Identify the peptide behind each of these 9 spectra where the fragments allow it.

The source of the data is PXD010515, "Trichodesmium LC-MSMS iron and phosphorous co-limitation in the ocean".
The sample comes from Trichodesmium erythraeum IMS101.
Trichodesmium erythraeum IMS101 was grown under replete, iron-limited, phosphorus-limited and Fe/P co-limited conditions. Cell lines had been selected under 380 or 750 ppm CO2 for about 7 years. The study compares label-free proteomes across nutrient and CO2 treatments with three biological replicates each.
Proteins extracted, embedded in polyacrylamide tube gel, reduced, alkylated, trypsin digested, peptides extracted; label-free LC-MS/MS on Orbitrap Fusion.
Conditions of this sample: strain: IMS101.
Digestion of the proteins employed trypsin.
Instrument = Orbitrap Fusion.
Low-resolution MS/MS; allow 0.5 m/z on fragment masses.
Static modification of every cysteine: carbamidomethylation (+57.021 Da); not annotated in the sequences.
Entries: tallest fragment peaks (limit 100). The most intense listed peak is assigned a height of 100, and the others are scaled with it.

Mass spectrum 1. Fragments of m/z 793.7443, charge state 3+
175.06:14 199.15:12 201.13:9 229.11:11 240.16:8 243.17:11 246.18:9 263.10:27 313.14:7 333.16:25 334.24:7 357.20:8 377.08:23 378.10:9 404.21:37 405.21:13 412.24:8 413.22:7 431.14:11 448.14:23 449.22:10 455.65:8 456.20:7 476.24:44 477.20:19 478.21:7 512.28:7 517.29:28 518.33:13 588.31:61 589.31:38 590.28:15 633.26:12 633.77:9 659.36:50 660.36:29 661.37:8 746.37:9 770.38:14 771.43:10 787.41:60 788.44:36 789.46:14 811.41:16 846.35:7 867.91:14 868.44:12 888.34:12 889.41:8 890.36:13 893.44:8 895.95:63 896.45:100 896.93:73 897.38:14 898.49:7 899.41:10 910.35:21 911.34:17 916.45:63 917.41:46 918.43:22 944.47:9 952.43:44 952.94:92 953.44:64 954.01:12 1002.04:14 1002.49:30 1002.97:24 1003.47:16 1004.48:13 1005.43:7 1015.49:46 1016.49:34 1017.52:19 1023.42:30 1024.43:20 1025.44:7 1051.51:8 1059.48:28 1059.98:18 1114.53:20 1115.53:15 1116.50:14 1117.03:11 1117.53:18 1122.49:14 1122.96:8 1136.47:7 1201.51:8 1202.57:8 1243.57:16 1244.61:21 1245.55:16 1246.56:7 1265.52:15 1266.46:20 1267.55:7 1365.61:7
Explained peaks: 175.06 is y1 +R, 246.18 is y2 +A, 333.16 is y3 +S, 404.21 is y4 +A, 517.29 is y5 +I, 588.31 is y6 +A, 659.36 is y7 +A, 787.41 is y8 +Q, 916.45 is y9 +E, 1015.49 is y10 +V, 1114.53 is y11 +V, 1243.57 is y12 +E, 811.41 is y15^2 +E[Cation:Na]II, 867.91 is y16^2 +L, 895.95 is y17^2 +G, 952.94 is y18^2 +I, 1002.49 is y19^2 +V, 1117.03 is y21^2 +DN, 263.10 is b2 +M[Oxidation]D, 377.08 is b3 +N, 476.24 is b4 +V, 910.35 is b8, 455.65 is b8^2, 1023.42 is b9 +I, 512.28 is b9^2, 1136.47 is b10 +I, 1265.52 is b11 +E, 633.26 is b11^2, 896.93 is b16^2, 229.11 is y2-NH3, 770.38 is y8-NH3, 899.41 is y9-NH3, 893.44 is b8-NH3, 448.14 is a4, 405.21 is y4 M+1, 788.44 is y8 M+1, 917.41 is y9 M+1, 1016.49 is y10 M+1, 1024.43 is b9 M+1, 1115.53 is y11 M+1
First choice: M[Oxidation]DNVIGLEIIEVVEQAAIASAR with a sodium ion in place of a proton (+21.982 Da) (unlocalised) 90%

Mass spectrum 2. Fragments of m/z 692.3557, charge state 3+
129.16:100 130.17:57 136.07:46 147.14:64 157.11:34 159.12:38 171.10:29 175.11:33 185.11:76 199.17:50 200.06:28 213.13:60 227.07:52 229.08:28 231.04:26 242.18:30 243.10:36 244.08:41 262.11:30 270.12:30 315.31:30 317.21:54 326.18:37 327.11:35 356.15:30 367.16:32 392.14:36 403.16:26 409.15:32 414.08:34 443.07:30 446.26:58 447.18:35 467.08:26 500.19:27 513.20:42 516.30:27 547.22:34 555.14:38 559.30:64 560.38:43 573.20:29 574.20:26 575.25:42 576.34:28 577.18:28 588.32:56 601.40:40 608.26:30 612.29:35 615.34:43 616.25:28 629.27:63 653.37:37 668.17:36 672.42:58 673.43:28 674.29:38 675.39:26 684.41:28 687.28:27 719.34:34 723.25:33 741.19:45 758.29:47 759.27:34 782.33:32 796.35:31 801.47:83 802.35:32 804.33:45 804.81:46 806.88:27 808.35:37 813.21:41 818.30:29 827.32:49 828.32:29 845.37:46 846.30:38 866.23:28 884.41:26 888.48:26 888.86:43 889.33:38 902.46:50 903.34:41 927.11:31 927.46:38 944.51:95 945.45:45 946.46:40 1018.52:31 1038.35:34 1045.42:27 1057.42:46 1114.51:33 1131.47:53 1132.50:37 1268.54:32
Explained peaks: 147.14 is y1 +K, 317.21 is y3 +GI, 446.26 is y4 +E, 559.30 is y5 +I, 672.42 is y6 +I, 801.47 is y7 +E, 902.46 is y8 +T, 866.23 is y16^2, 516.30 is b5, 629.27 is b6 +I, 315.31 is b6^2, 758.29 is b7 +E, 845.37 is b8 +S, 944.51 is b9 +V, 242.18 is y2-H2O, 884.41 is y8-H2O, 806.88 is b15-NH3^2 or b15-H2O^2, 673.43 is y6 M+1, 802.35 is y7 M+1, 945.45 is b9 M+1
First choice: KTN[Deamidated]GNIESVNDTEIIEGIK 75%; else KTNGN[Deamidated]IESVNDTEIIEGIK 20%
These differ only in where the modification sits.

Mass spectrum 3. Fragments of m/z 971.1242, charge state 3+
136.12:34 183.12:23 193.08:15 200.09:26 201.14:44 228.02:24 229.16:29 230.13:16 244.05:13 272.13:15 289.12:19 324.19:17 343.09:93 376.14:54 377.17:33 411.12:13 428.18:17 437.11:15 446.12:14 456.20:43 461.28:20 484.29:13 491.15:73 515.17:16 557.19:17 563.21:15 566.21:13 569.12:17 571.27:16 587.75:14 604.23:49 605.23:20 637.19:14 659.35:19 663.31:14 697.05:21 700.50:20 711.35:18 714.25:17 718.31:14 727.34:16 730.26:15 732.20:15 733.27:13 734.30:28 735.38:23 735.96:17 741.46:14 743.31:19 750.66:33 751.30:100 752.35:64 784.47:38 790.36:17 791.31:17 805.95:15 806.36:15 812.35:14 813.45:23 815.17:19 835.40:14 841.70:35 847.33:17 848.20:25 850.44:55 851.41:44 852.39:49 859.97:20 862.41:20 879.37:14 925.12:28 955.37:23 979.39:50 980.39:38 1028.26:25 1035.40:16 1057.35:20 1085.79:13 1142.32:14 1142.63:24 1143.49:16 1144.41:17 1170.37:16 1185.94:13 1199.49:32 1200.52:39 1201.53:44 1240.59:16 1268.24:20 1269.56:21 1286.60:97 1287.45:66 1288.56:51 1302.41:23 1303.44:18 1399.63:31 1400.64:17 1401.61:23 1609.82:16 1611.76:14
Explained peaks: 289.12 is y2 +NR, 376.14 is y3 +S, 491.15 is y4 +D, 604.23 is y5 +L, 751.30 is y6 +F, 850.44 is y7 +V, 979.39 is y8 +E, 1199.49 is y10 +GY, 1286.60 is y11 +S, 1399.63 is y12 +I, 1609.82 is y14 +PI, 1028.26 is y18^2, 343.09 is b3 +DLN, 456.20 is b4 +I, 571.27 is b5 +N[Deamidated], 1302.41 is b12, 813.45 is b15^2 +PII, 734.30 is y6-NH3, 1269.56 is y11-NH3, 711.35 is b7-H2O, 955.37 is b9-NH3, 201.14 is a2, 428.18 is a4, 700.50 is b13^2 or y12^2, 1142.63 is y20^2 or y9, 136.12 is imm. Y, 605.23 is y5 M+1, 752.35 is y6 M+1, 980.39 is y8 M+1, 1287.45 is y11 M+1, 1303.44 is b12 M+1, 1400.64 is y12 M+1
First choice: DLNIN[Deamidated]GTQDSNEPIISGYEVFLDSNR 95%

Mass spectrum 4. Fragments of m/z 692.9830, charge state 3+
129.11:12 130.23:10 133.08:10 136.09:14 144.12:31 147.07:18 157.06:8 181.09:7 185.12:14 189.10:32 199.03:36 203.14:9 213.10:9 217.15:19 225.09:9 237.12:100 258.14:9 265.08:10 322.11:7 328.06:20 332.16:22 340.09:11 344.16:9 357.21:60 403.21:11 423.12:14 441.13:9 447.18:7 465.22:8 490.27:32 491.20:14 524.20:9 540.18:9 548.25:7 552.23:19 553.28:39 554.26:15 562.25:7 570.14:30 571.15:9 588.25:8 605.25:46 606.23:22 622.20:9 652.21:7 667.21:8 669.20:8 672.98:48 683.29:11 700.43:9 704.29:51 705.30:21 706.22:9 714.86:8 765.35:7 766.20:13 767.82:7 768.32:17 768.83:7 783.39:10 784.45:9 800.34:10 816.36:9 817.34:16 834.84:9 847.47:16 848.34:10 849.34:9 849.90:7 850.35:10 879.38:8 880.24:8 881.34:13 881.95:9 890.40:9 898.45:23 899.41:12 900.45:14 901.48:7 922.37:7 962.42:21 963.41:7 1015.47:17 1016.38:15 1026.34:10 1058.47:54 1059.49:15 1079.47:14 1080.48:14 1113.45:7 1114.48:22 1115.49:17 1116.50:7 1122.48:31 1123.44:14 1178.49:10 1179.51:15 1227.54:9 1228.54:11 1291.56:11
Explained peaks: 147.07 is y1 +K, 332.16 is y3 +GQ, 403.21 is y4 +A, 490.27 is y5 +S, 605.25 is y6 +D, 704.29 is y7 +V, 817.34 is y8 +I, 1079.47 is y10 +DM[Oxidation], 540.18 is y10^2, 1178.49 is y11 +V, 1291.56 is y12 +L, 714.86 is y13^2 +H, 816.36 is y15^2 +SN[Deamidated], 217.15 is b2 +DT, 447.18 is b4 +ET, 1113.45 is b10, 129.11 is y1-H2O, 258.14 is y2-NH3, 588.25 is y6-NH3, 800.34 is y8-NH3, 199.03 is b2-H2O, 328.06 is b3-H2O, 881.34 is b8-H2O, 548.25 is b10-H2O^2, 189.10 is a2, 491.20 is y5 M+1, 606.23 is y6 M+1, 705.30 is y7 M+1
First choice: DTETSN[Deamidated]HLVDM[Oxidation]IVDSAGQK 95%

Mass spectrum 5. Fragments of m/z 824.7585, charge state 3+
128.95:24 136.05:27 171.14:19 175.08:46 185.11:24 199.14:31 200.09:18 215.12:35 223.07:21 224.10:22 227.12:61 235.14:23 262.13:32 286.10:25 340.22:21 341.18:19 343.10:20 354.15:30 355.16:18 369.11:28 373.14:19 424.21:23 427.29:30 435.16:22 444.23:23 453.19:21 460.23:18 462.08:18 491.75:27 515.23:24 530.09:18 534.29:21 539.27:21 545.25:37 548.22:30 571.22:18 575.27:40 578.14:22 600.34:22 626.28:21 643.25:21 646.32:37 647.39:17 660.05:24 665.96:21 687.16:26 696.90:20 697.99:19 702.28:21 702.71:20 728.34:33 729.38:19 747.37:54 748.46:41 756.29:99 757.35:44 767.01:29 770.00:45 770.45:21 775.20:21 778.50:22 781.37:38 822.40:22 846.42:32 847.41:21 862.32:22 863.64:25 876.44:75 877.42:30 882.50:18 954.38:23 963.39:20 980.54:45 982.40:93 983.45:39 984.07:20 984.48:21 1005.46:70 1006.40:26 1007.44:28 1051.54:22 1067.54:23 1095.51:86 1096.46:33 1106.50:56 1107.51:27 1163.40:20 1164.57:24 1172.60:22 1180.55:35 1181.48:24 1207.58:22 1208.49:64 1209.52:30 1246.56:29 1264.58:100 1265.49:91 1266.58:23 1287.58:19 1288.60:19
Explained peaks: 175.08 is y1 +R, 444.23 is y4 +GIV, 545.25 is y5 +T, 646.32 is y6 +T, 747.37 is y7 +T, 876.44 is y8 +E, 1005.46 is y9 +E, 1106.50 is y10 +T, 1207.58 is y11 +T, 1264.58 is y12 +G, 515.23 is b4, 643.25 is b5 +Q, 756.29 is b6 +L, 427.29 is b7^2 +P, 982.40 is b8 +E, 491.75 is b8^2, 1095.51 is b9 +L, 548.22 is b9^2, 1208.49 is b10 +I, 863.64 is b15^2, 954.38 is a8, 1067.54 is a9, 647.39 is y6 M+1, 757.35 is b6 M+1, 877.42 is y8 M+1, 983.45 is b8 M+1, 1006.40 is y9 M+1, 1096.46 is b9 M+1, 1107.51 is y10 M+1, 1209.52 is b10 M+1, 1265.49 is y12 M+1
First choice: N[Deamidated]RQDQLPELIGTTEETTTGIVR 45%; else NRQ[Deamidated]DQLPELIGTTEETTTGIVR 40%; else NRQDQ[Deamidated]LPELIGTTEETTTGIVR 10%
These differ only in where the modification sits.

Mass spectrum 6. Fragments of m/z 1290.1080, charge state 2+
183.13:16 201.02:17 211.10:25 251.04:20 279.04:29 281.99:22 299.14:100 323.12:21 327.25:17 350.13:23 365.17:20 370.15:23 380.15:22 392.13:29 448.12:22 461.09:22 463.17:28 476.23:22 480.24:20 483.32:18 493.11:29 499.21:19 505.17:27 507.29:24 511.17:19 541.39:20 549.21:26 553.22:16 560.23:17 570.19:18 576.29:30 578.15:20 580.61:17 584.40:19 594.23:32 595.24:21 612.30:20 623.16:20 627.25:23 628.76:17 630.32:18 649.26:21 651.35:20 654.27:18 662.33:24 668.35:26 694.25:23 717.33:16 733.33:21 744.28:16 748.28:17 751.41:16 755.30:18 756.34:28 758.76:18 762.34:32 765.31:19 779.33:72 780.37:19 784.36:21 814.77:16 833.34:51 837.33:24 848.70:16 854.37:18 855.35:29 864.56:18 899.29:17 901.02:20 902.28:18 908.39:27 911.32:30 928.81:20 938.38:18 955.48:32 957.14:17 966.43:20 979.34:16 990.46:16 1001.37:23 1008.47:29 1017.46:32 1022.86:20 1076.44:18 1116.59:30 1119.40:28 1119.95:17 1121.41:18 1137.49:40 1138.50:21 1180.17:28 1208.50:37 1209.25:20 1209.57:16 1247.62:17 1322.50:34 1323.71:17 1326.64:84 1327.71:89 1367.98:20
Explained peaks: 979.34 is y9, 323.12 is b3 +ANH, 380.15 is b4 +G, 493.11 is b5 +I, 594.23 is b6 +T, 651.35 is b7 +G, 779.33 is b8 +Q, 1008.47 is b11 +GAT, 1137.49 is b12 +E, 1208.50 is b13 +A, 201.02 is y2-H2O, 499.21 is y5-H2O, 733.33 is y7-H2O, 476.23 is b5-NH3, 576.29 is b6-H2O, 762.34 is b8-NH3, 990.46 is b11-H2O, 751.41 is y7 or a8, 780.37 is b8 M+1, 1138.50 is b12 M+1
First choice: ANHGITGQGATEAN[Deamidated]NYIDYAINALS 55%; else ANHGITGQGATEANN[Deamidated]YIDYAINALS 20%; else ANHGITGQGATEANNYIDYAINALS via the M+1 peak 20%

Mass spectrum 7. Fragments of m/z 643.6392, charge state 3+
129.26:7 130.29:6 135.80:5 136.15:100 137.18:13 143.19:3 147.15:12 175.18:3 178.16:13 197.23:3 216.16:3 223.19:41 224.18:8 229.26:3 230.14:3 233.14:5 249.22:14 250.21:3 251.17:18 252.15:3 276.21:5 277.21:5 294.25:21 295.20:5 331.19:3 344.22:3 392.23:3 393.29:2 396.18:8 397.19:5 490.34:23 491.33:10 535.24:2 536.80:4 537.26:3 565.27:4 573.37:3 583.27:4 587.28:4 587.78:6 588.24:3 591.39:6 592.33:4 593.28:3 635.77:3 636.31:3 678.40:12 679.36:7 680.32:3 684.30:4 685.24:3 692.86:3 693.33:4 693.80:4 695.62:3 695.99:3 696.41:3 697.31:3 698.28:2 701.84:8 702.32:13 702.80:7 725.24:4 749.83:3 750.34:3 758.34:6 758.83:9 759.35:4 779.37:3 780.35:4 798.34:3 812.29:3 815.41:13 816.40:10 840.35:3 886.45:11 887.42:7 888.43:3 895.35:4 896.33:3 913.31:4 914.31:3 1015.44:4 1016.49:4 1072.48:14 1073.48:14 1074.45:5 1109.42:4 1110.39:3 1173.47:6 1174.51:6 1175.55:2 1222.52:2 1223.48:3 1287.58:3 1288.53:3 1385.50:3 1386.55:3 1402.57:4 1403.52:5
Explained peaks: 147.15 is y1 +K, 294.25 is y2 +F, 490.34 is y4 +PV, 591.39 is y5 +T, 678.40 is y6 +S, 815.41 is y7 +H, 886.45 is y8 +A, 1072.48 is y10 +GE, 536.80 is y10^2, 587.28 is y11^2 +T, 702.32 is y13^2 +NN[Deamidated], 758.83 is y14^2 +L, 251.17 is b2 +YS, 276.21 is y2-H2O, 277.21 is y2-NH3, 573.37 is y5-H2O, 233.14 is b2-H2O, 396.18 is b3-H2O, 223.19 is a2, 136.15 is imm. Y, 491.33 is y4 M+1, 887.42 is y8 M+1
First choice: YSYLNN[Deamidated]TGEAHSTPVFK 50%; else YSYLN[Deamidated]NTGEAHSTPVFK 40%
These differ only in where the modification sits.

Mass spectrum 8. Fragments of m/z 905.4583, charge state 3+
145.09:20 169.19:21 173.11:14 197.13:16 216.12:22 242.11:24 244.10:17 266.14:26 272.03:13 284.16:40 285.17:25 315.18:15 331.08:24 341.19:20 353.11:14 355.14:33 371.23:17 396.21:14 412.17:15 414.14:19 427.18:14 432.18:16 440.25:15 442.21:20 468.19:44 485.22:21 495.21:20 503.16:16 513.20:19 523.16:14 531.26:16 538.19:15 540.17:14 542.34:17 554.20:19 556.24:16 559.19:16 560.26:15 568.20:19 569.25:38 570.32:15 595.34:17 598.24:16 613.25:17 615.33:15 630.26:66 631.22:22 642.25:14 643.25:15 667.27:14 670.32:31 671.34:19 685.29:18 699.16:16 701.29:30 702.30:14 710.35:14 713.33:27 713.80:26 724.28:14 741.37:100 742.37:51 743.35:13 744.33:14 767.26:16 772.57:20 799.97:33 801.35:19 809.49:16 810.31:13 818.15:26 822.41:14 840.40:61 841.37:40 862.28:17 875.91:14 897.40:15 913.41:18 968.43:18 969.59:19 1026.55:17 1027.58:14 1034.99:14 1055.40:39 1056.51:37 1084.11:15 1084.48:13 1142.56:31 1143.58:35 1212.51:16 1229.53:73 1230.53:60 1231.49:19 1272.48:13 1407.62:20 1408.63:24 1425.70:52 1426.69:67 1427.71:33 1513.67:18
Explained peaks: 284.16 is y2 +HK, 355.14 is y3 +A, 468.19 is y4 +I, 569.25 is y5 +T, 670.32 is y6 +T, 741.37 is y7 +A, 371.23 is y7^2, 840.40 is y8 +V, 968.43 is y9 +Q, 1055.40 is y10 +S, 1142.56 is y11 +S, 1229.53 is y12 +S, 615.33 is y12^2, 1425.70 is y14 +PV, 713.33 is y14^2, 173.11 is b2 +AT, 432.18 is b5 +SN[Deamidated]G, 531.26 is b6 +V, 630.26 is b7 +V, 744.33 is b8 +N, 822.41 is y8-H2O, 1212.51 is y12-NH3, 1408.63 is y14-NH3, 414.14 is b5-H2O, 513.20 is b6-H2O, 613.25 is b7-NH3, 145.09 is a2, 503.16 is a6, 266.14 is y2-H2O or b6^2, 570.32 is y5 M+1, 631.22 is b7 M+1, 742.37 is y7 M+1, 841.37 is y8 M+1, 1230.53 is y12 M+1
First choice: ATSN[Deamidated]GVVNTTQQSPVSSSQVATTIAHK 95%

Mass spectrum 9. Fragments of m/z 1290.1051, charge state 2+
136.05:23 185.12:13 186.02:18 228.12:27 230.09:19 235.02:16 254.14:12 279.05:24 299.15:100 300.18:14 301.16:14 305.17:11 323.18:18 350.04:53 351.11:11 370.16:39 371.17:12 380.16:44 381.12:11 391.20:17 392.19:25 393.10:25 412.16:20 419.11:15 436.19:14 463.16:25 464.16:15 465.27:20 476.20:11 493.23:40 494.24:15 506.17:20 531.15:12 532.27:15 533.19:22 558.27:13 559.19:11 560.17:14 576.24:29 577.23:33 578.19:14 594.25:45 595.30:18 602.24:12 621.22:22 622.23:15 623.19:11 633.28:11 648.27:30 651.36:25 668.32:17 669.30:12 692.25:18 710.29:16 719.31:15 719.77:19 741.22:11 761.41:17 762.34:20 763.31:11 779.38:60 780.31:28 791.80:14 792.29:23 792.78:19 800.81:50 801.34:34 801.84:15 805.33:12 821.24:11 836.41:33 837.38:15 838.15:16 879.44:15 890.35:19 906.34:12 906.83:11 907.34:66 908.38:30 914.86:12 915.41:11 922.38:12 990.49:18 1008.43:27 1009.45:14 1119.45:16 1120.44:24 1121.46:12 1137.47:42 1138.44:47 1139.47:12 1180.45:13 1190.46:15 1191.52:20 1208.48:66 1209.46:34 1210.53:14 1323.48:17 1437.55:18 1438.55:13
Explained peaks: 186.02 is b2 +AN, 323.18 is b3 +H, 380.16 is b4 +G, 493.23 is b5 +I, 594.25 is b6 +T, 651.36 is b7 +G, 779.38 is b8 +Q, 836.41 is b9 +G, 907.34 is b10 +A, 1008.43 is b11 +T, 1137.47 is b12 +E, 1208.48 is b13 +A, 1323.48 is b14 +N[Deamidated], 1437.55 is b15 +N, 800.81 is b16^2 +Y, 305.17 is b3-H2O, 476.20 is b5-NH3, 576.24 is b6-H2O, 577.23 is b6-NH3, 633.28 is b7-H2O, 761.41 is b8-H2O, 762.34 is b8-NH3, 890.35 is b10-NH3, 990.49 is b11-H2O, 1119.45 is b12-H2O, 1120.44 is b12-NH3, 1190.46 is b13-H2O, 1191.52 is b13-NH3, 465.27 is a5, 879.44 is a10, 136.05 is imm. Y, 381.12 is b4 M+1, 494.24 is b5 M+1, 578.19 is b6-NH3 M+1, 595.30 is b6 M+1, 763.31 is b8-NH3 M+1, 780.31 is b8 M+1, 837.38 is b9 M+1, 908.38 is b10 M+1, 1009.45 is b11 M+1, 1121.46 is b12-NH3 M+1, 1209.46 is b13 M+1, 1438.55 is b15 M+1
First choice: ANHGITGQGATEAN[Deamidated]NYIDYAINALS 55%; else ANHGITGQGATEANN[Deamidated]YIDYAINALS 20%; else ANHGITGQ[Deamidated]GATEANNYIDYAINALS 15%
These differ only in where the modification sits.